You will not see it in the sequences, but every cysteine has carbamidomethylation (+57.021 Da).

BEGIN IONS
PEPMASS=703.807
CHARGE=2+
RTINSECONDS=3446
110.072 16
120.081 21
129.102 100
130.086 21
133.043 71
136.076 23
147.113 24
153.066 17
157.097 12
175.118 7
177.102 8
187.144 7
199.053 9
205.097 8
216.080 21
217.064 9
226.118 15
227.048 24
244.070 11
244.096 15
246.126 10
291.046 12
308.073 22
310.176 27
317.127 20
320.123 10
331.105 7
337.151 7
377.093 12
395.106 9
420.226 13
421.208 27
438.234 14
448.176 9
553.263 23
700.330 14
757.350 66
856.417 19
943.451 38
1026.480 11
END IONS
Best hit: GVCM(ox)SVGFDQYK
Confidence in the match: 0.99
Modifications: oxidation on M4
Calculated mass: 1405.6006 Da
Share of listed intensity explained: 74%
Cleavages seen: 10 of 11
Protein: Prostaglandin G/H synthase 2 (PTGS2, P35354)
Position in protein: 30-41
Species: Homo sapiens
Neutral mass: 1405.599 Da
Order taken from the database: G1-V2
Fragment annotation:
mz,ion
120.081,imm F
129.102,a2
130.086,y1-17
133.043,imm C(cam)
136.076,imm Y
147.113,y1
157.097,b2
177.102,internal GF-28
205.097,internal GF
308.073,internal CM(ox)
310.176,y2
317.127,b3
320.123,internal GFD
377.093,internal CM(ox)S-18
395.106,internal CM(ox)S
420.226,y3-18
421.208,y3-17
438.234,y3
553.263,y4
700.330,y5
757.350,y6
856.417,y7
943.451,y8

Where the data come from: Source organism: Homo sapiens. Conditions of this sample: material: primary fibroblasts; treatment: interleukin 1-beta; extract: cytoplasmic fraction; method: Q Exactive, data-dependent, label-free. The digestion used trypsin. Fragmentation by HCD.